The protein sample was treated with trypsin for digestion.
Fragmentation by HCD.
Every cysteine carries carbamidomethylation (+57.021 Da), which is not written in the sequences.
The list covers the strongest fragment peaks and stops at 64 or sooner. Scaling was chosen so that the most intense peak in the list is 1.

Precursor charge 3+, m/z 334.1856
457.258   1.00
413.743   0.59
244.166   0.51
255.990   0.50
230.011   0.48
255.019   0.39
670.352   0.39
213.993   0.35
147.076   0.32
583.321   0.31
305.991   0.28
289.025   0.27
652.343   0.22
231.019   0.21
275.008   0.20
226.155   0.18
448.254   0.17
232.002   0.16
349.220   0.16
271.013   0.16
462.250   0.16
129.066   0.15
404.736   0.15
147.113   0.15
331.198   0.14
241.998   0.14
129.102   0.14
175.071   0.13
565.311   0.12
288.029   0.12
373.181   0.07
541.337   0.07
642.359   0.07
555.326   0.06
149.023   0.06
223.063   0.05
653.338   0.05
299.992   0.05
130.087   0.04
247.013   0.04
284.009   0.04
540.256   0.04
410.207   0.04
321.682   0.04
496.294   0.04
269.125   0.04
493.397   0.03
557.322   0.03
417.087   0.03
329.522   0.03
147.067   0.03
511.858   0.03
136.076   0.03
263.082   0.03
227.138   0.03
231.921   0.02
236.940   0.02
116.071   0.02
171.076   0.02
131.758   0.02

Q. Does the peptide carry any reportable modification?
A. None.

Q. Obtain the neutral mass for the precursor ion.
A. Result 999.535 Da; calc: (m/z − 1.00728) × 3.

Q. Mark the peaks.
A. 147.113 (y1), 244.166 (y2), 331.198 (y3), 541.337 (y5), 349.220 (y6++), 413.743 (y7++), 457.258 (y8++), 175.071 (b2), 670.352 (b6), 129.102 (y1-H2O), 130.087 (y1-NH3), 226.155 (y2-H2O), 227.138 (y2-NH3), 404.736 (y7-H2O++), 448.254 (y8-H2O++), 652.343 (b6-H2O), 147.076 (a2), 642.359 (a6), 373.181 (internal SER)

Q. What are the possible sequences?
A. SSERPLSPK [confident, 99%]

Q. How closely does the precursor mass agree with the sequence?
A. Theoretical m/z = 334.1856, thus error = +0.1 ppm.

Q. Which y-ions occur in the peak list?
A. y1, y2, y3, y5, y6, y7 and y8.

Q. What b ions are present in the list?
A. b2 and b6.